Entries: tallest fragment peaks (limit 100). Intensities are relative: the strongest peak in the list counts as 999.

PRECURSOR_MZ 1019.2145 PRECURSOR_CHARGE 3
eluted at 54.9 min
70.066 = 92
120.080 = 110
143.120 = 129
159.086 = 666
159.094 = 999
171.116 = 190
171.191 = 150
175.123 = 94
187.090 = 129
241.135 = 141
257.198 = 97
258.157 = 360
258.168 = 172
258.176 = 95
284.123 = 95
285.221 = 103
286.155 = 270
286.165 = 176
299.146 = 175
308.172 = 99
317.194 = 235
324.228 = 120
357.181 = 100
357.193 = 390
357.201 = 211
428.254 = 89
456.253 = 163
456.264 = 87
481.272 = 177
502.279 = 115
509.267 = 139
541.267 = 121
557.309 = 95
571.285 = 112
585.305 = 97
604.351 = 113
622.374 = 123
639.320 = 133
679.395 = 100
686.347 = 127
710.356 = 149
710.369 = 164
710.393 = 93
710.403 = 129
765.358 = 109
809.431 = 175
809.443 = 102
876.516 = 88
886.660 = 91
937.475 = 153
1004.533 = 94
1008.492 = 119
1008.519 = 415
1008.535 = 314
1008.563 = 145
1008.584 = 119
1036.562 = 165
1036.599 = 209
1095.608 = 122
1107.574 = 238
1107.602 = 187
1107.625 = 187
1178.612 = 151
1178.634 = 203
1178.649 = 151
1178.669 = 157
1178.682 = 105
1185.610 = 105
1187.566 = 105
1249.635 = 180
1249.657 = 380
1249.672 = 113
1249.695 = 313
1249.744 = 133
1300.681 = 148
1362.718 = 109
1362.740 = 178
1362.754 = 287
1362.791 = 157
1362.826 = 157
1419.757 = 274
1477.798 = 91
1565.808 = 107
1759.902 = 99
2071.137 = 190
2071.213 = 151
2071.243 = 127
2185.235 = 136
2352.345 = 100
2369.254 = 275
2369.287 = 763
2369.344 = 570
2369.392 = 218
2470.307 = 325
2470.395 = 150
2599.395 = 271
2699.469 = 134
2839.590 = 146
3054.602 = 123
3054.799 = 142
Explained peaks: 502.279: y5, 639.320: y6, 710.369: y7, 809.443: y8, 1008.535: y10, 1107.602: y11, 1178.634: y12, 1249.672: y13, 1362.754: y14, 1036.599: y21^2+, 1300.681: y26^2+, 2699.469: y27, 171.116: b2, 357.193: b3, 456.264: b4, 585.305: b5, 686.347: b6, 1477.798: b14, 286.155: y3-17, 143.120: a2, 557.309: a5, 308.172: internal-VAH, 324.228: internal-PLL, 70.066: immonium P, 159.094: immonium W
Peptide matches:
#1 AVWVETPSNPLLGITDIAAVAQVAHQAGAR | 0.99
Formula: C136H219N39O41
Share of listed intensity explained: 27%
Backbone bonds with an ion: 16 of 29
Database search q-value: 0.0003
Measured neutral mass: 3054.622 Da

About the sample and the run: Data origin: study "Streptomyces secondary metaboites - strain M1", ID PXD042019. This sample is of Streptomyces globisporus origin. Sample conditions: strain: M1 (rhizosphere isolate); material: mycelium (intracellular proteins); time: 3 days; extract: tryptic/Lys-C peptides of TCA-precipitated protein. Digestion: trypsin. MS instrument: TripleTOF 5600.